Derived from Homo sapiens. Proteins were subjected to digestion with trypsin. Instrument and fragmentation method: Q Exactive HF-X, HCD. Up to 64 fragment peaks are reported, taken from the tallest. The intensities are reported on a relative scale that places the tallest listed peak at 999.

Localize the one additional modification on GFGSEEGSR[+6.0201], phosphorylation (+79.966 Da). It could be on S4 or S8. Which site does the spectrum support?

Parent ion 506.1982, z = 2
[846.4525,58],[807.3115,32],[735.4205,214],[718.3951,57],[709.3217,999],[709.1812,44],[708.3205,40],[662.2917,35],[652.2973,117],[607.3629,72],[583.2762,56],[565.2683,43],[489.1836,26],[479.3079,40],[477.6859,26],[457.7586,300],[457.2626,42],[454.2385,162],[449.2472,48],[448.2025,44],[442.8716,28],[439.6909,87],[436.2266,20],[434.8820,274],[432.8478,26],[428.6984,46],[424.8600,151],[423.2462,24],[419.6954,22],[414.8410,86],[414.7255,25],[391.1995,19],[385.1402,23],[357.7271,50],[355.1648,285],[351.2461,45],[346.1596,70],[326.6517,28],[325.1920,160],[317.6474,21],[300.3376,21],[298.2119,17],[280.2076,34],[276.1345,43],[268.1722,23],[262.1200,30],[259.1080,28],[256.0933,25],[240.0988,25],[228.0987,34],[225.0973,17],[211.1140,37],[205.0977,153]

GFGS[+79.9663]EEGSR[+6.0201], modified at S4. The modification must be on S4, not on S8, to fit y3 at 325.1920, y4 at 454.2385 and y5 at 583.2762.

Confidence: 99%
What each peak is: 205.0977 = b2, 262.1200 = b3, 268.1722 = y2, 325.1920 = y3, 326.6517 = y6-H3PO4(2+), 355.1648 = y7-H3PO4(2+), 428.6984 = y8-H3PO4(2+), 436.2266 = y4-H2O, 454.2385 = y4, 477.6859 = y8(2+), 565.2683 = y5-H2O, 583.2762 = y5, 652.2973 = y6-H3PO4, 709.3217 = y7-H3PO4, 807.3115 = y7